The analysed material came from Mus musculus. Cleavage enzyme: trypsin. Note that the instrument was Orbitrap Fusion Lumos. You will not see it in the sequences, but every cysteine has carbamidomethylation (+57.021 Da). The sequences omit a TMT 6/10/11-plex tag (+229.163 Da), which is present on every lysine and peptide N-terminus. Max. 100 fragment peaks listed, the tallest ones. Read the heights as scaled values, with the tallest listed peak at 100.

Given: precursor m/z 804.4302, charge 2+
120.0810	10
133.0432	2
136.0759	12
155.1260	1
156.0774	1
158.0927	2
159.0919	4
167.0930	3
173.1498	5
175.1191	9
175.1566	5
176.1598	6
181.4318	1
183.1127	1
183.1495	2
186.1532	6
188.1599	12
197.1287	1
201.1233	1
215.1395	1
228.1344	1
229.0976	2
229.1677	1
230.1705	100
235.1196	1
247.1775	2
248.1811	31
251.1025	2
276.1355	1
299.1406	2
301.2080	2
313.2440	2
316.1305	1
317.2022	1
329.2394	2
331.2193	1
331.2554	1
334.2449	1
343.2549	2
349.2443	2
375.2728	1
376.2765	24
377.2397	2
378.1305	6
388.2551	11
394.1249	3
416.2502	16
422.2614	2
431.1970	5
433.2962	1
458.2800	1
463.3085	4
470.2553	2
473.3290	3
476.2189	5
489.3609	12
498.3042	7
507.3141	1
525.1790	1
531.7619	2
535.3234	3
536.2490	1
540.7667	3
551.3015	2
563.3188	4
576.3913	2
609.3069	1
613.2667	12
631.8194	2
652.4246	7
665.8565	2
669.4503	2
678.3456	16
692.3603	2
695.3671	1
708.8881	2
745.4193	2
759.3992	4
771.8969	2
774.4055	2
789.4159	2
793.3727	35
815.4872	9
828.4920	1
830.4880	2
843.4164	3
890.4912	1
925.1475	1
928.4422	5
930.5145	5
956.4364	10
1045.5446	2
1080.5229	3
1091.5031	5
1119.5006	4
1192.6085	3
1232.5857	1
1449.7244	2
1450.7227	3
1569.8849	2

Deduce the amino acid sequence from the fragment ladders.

Precursor record: m/z 804.4302 | charge 2+ | neutral mass 1606.846 Da.

y ladder, starting at 19.018 for water plus a proton, read from the C-terminus:
y1 376.2765: +357.2587 = K(+229.16)
y2 489.3609: +113.0844 = L/I
y3 652.4246: +163.0637 = Y
y4 815.4872: +163.0626 = Y
y5 930.5145: +115.0273 = D
y6 1045.5446: +115.0301 = D
y7 1192.6085: +147.0639 = F
What is left from the last y ion to MH+: 415.24 = W with the terminal +229.16

Stepping through the b ions from the N-terminus, beginning from a proton (1.007):
b1 416.2502: +415.2429 = W with the terminal +229.16
b2 563.3188: +147.0686 = F
b3 678.3456: +115.0268 = D
b4 793.3727: +115.0271 = D
b5 956.4364: +163.0637 = Y
b6 1119.5006: +163.0642 = Y
b7 1232.5857: +113.0851 = L/I
From the last b ion to the whole peptide (MH+, less water): 357.26 = K(+229.16)

The assignment is WFDDYYLK, and calculation gives its mass as 1606.844 Da. The masses do not tell L from I, so that choice is not read from the ladders.

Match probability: 99%
Peak identities: whole tag 230.1705, b(4) 793.3727, y(1) 376.2765, b(3) 678.3456, b(1) 416.2502, imm(Y) 136.0759, y(2) 489.3609, a(1) 388.2551, imm(F) 120.0810, b(5) 956.4364, y(4) 815.4872, y(3) 652.4246, int(FDD) 378.1305, y(5) 930.5145, a(6) 1091.5031, a(5) 928.4422, b(2) 563.3188, imm(W) 159.0919, b(6) 1119.5006, a(2) 535.3234, y(7) 1192.6085, int(DDY) 394.1249, y(6) 1045.5446, b(7) 1232.5857